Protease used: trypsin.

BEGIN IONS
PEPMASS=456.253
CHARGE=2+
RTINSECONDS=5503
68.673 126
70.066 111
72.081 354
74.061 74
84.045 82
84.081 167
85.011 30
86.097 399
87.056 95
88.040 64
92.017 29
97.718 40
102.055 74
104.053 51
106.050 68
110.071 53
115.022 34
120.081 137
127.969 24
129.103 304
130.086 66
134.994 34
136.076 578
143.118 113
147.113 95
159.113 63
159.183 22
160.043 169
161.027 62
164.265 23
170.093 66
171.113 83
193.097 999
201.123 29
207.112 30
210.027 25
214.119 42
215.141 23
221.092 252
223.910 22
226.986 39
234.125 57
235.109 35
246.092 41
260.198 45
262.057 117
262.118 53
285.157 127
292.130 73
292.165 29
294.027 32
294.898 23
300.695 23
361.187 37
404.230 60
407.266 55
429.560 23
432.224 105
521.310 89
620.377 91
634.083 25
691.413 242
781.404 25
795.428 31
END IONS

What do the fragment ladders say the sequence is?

The neutral mass calculated from the precursor m/z 456.253 and charge 2+ is 910.491 Da.

From the C-terminus, the y series, with water plus one proton (19.018) as its origin:
y1 147.113: +128.095 = K
y2 260.198: +113.085 = L/I
y3 407.266: +147.068 = F
y4 521.310: +114.044 = N
y5 620.377: +99.067 = V
y6 691.413: +71.036 = A
From the last y ion up to MH+: 220.09 = a gap consistent with G + Y

Here is the b series, read from the N-terminus and starting from a proton (1.007):
b2 221.092: +220.085 = a gap consistent with G + Y
b3 292.130: +71.038 = A

Combined: <220.085>AVNFLK. These steps give only the mass of each gap. L stands for leucine or isoleucine, which have the same mass.

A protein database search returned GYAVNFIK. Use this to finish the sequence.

220.085: GY, 220.085 by calculation
The whole peptide comes to 910.491 Da, against 910.491 measured.

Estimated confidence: 0.99
Peak annotations:
- immonium V, 72.081
- immonium K-17, 84.081
- immonium L/I, 86.097
- immonium N, 87.056
- immonium F, 120.081
- y1-18, 129.103
- y1-17, 130.086
- immonium Y, 136.076
- int. AV-28, 143.118
- y1, 147.113
- int. AV, 171.113
- a2, 193.097
- int. YA-28, 207.112
- int. VN, 214.119
- b2, 221.092
- int. NF-28, 234.125
- int. YA, 235.109
- y2, 260.198
- int. NF, 262.118
- int. AVN, 285.157
- b3, 292.130
- int. VNF, 361.187
- y3, 407.266
- int. AVNF, 432.224
- y4, 521.310
- y5, 620.377
- y6, 691.413